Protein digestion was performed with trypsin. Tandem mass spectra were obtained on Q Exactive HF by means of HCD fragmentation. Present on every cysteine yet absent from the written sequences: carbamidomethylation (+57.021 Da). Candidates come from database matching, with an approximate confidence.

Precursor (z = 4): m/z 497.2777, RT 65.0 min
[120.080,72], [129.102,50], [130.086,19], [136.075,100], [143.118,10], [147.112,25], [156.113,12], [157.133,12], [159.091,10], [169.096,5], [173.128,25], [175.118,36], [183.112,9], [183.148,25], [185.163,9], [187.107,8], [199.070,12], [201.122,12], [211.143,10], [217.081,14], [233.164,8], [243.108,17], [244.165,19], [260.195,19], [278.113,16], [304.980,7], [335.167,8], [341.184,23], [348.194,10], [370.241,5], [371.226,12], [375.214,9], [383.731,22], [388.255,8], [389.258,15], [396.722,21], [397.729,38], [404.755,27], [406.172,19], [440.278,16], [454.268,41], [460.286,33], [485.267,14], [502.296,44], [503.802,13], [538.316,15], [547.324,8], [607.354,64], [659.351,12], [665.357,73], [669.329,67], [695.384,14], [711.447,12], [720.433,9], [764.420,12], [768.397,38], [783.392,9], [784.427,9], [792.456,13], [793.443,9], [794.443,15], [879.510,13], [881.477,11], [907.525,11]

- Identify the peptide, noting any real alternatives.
  KTLSHNLLVSEVYNQLK - 0.99

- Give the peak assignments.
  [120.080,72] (n/a), [129.102,50] (y1-18), [130.086,19] (y1-17), [136.075,100] (imm. Y), [143.118,10] (n/a), [147.112,25] (y1), [156.113,12] (n/a), [157.133,12] (n/a), [159.091,10] (n/a), [169.096,5] (n/a), [173.128,25] (n/a), [175.118,36] (n/a), [183.112,9] (n/a), [183.148,25] (n/a), [185.163,9] (n/a), [187.107,8] (n/a), [199.070,12] (n/a), [201.122,12] (n/a), [211.143,10] (n/a), [217.081,14] (n/a), [233.164,8] (n/a), [243.108,17] (n/a), [244.165,19] (n/a), [260.195,19] (y2), [278.113,16] (n/a), [304.980,7] (n/a), [335.167,8] (n/a), [341.184,23] (b6(2+)), [348.194,10] (n/a), [370.241,5] (y3-18), [371.226,12] (y3-17), [375.214,9] (n/a), [383.731,22] (n/a), [388.255,8] (y3), [389.258,15] (n/a), [396.722,21] (n/a), [397.729,38] (b7(2+)), [404.755,27] (n/a), [406.172,19] (int. YNQ), [440.278,16] (n/a), [454.268,41] (b8(2+)), [460.286,33] (n/a), [485.267,14] (y4-17), [502.296,44] (y4), [503.802,13] (b9(2+)), [538.316,15] (b10-18(2+)), [547.324,8] (b10(2+)), [607.354,64] (n/a), [659.351,12] (n/a), [665.357,73] (y5), [669.329,67] (n/a), [695.384,14] (n/a), [711.447,12] (n/a), [720.433,9] (n/a), [764.420,12] (y6), [768.397,38] (n/a), [783.392,9] (n/a), [784.427,9] (n/a), [792.456,13] (n/a), [793.443,9] (n/a), [794.443,15] (b7), [879.510,13] (n/a), [881.477,11] (n/a), [907.525,11] (b8)
Further peaks fit a co-eluting peptide: TQRPADVIFATIR (3+, m/z 496.61): y1 175.118, y4 460.286, y5 607.354, b6 669.329, y6 720.433, b7 768.397, b8 881.477